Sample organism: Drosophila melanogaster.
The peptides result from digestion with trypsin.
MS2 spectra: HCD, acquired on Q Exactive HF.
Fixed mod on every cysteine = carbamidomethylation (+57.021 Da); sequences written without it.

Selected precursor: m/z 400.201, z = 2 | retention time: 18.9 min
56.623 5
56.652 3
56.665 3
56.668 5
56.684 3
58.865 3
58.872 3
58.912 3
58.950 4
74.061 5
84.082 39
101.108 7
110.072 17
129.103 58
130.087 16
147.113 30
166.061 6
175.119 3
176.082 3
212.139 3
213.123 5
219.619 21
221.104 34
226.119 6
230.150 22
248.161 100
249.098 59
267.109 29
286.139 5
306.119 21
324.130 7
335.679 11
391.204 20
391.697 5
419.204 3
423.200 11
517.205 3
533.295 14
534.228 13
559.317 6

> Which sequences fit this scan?
1. EHGLDTK (almost certain)

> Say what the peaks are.
74.061 (immonium T), 84.082 (immonium K-NH3), 101.108 (immonium K), 110.072 (immonium H), 129.103 (y1-H2O), 130.087 (y1-NH3), 147.113 (y1), 230.150 (y2-H2O), 248.161 (y2), 249.098 (b2-H2O), 267.109 (b2), 286.139 (int GLD), 306.119 (b3-H2O), 324.130 (b3), 335.679 (y6++), 419.204 (b4-H2O), 423.200 (int HGLD), 533.295 (y5), 534.228 (b5-H2O)

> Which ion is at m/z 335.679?
m/z 335.679 is identified as y6++, representing the last 6 residues (HGLDTK), charge 2+.

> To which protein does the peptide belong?
RH67738p (CG30373, Q8IGB5), residues 150 to 156 (shared; other genes: 1).

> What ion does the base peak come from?
Assignment for m/z 248.161: y2, i.e. the last 2 residues (TK), charge 1+.

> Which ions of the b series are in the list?
b2 and b3.